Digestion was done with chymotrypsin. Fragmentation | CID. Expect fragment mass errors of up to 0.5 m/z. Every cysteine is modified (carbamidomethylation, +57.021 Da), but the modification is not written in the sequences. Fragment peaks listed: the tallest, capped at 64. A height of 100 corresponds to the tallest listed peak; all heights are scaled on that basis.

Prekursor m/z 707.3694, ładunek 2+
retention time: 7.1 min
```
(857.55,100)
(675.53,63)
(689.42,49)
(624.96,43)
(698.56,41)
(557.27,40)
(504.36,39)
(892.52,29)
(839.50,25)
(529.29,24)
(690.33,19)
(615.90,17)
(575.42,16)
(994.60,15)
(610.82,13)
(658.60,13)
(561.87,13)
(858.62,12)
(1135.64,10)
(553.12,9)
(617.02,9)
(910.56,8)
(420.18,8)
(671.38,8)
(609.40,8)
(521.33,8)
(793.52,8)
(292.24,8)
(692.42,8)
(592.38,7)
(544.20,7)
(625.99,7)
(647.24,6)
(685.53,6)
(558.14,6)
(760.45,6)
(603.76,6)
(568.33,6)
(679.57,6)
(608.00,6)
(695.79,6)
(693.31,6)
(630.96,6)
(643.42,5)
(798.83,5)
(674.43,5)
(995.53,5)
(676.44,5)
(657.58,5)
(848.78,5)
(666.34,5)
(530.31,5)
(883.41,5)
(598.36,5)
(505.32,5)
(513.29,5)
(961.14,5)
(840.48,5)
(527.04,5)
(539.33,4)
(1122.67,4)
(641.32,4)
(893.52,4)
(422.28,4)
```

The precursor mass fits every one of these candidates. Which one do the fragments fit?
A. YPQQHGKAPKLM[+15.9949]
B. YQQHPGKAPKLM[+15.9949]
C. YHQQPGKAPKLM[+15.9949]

B, which is YQQHPGKAPKLM[+15.9949]. Matches among the b and y ions: 11 for A, 16 for B and 12 for C.

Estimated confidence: 99%
Fragment matches: 292.24 -> b2, 420.18 -> b3, 504.36 -> y4, 505.32 -> y4 isotope, 529.29 -> a4, 539.33 -> b4-H2O, 557.27 -> b4, 558.14 -> b4 isotope, 561.87 -> y10^2, 575.42 -> y5, 624.96 -> b11^2, 698.56 -> precursor-H2O^2, 760.45 -> y7, 839.50 -> b7, 857.55 -> y8, 858.62 -> y8 isotope, 892.52 -> b8-H2O, 910.56 -> b8, 994.60 -> y9, 995.53 -> y9 isotope, 1122.67 -> y10, 1135.64 -> b10